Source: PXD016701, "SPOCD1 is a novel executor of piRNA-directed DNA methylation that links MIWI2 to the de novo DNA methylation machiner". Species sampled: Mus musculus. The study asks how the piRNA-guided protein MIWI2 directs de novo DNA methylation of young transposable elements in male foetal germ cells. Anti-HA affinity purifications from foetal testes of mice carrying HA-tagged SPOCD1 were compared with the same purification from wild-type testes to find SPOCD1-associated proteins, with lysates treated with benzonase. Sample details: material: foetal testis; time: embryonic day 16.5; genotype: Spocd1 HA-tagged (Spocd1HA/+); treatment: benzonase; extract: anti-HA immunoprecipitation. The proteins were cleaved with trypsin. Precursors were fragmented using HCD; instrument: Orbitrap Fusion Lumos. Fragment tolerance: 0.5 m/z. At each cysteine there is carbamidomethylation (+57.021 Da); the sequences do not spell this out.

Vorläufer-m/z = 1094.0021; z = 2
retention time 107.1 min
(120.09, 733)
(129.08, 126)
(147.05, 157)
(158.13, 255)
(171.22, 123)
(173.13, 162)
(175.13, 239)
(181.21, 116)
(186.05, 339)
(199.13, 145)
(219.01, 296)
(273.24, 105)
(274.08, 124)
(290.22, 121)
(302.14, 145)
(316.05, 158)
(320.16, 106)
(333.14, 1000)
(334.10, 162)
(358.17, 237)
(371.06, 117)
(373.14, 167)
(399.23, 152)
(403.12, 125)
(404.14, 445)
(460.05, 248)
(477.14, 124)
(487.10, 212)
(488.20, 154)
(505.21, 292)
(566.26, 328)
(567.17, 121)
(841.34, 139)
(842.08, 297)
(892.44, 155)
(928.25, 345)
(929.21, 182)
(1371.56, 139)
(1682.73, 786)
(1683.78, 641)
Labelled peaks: 175.13 [y1]; 290.22 [y2]; 403.12 [y3]; 566.26 [y4]; 841.34 [y6]; 1371.56 [y11]; 1682.73 [y14]; 842.08 [y14 2+]; 892.44 [y15 2+]; 186.05 [b2]; 333.14 [b3]; 404.14 [b4]; 505.21 [b5]; 316.05 [b3-NH3]; 487.10 [b5-H2O]; 477.14 [a5]; 158.13 [a2 or y1-NH3]; 928.25 [y7 or y16 2+]; 120.09 [imm(F)]; 567.17 [y4 isotope]; 1683.78 [y14 isotope]
Match: NAFATPTISLQDSCDYLDR
Assignment confidence: 99%
Modified residues: only the fixed ones
Calculated monoisotopic mass: 2185.9950 Da
Error: -2.4 ppm
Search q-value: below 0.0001
Species: Mus musculus
Observed mass: 2185.990 Da
Stretches of unproven order: N1-A2, P6-I8, S9-S13, C14-D15